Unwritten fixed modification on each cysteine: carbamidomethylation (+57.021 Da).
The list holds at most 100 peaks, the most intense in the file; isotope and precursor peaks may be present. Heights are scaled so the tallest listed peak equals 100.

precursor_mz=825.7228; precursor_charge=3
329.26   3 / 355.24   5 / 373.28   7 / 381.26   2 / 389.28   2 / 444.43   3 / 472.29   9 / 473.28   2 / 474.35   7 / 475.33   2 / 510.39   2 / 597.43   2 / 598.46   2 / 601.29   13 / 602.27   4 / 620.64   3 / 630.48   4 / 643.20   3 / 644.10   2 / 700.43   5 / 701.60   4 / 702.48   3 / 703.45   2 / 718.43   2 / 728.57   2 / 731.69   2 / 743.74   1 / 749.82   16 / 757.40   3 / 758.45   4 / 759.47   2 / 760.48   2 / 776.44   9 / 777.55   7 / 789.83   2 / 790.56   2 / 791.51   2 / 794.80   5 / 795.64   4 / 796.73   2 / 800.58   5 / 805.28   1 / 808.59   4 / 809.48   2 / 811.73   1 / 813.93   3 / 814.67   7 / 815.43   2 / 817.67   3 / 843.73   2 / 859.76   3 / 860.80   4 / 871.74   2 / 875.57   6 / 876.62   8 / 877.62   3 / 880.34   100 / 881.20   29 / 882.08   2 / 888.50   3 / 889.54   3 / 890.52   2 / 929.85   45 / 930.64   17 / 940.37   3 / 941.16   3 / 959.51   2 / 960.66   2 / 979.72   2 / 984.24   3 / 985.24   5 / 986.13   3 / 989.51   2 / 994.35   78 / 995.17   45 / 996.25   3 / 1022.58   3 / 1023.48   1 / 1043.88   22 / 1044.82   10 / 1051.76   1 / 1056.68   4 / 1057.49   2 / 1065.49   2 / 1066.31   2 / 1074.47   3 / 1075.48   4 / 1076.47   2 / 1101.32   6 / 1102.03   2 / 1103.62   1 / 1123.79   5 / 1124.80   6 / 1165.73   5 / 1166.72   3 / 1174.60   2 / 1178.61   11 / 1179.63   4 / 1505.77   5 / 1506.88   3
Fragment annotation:
mz,ion
329.26,y3-H2O+
749.82,b15-H2O++
757.40,y6+
888.50,y7+
1043.88,y20++
1074.47,y9+
Assignment: IYIQGGASSPQSLVDAMCSYAEK
Reliability: good
Molecular formula: C106H167N27O37S2
Calculated mass: 2474.1458 Da
Explained intensity: 7%
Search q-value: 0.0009
Observed mass: 2474.147 Da
Order not shown by the fragments: I1-I3, Q4-V14, D15-A16, C18-K23

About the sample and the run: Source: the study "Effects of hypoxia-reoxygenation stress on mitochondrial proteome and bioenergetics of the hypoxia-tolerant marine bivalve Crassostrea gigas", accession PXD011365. Sample: Magallana gigas. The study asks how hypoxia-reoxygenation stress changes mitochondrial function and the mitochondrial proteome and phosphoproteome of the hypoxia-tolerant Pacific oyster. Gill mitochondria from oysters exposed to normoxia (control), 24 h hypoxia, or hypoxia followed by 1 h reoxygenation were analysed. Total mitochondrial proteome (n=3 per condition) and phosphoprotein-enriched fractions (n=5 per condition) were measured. Proteolytic enzyme: trypsin. Fragment tolerance: 0.5 m/z.